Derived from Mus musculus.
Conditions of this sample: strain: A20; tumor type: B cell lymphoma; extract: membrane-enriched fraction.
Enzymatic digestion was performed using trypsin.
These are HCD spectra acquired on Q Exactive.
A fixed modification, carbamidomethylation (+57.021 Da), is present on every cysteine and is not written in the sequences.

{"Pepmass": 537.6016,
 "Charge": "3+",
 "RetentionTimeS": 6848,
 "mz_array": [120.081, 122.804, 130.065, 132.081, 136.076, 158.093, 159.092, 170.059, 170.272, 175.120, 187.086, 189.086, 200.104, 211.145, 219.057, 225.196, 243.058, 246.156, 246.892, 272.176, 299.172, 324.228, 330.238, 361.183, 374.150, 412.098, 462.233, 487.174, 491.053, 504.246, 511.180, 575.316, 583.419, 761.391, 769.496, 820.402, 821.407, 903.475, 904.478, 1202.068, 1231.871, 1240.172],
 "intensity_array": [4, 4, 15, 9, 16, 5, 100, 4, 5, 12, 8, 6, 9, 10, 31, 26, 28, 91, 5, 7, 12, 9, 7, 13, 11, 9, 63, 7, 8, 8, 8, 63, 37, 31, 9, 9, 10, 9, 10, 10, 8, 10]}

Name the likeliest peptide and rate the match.
ETYNSLAAWLTDAR (99%)

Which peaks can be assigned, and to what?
{"y1 +R": 175.120, "y2 +A": 246.156, "y3 +D": 361.183, "y4 +T": 462.233, "y5 +L": 575.316, "y6 +W": 761.391, "y8 +AA": 903.475, "y1-NH3": 158.093, "immonium Y": 136.076, "immonium W": 159.092, "y8 isotope": 904.478}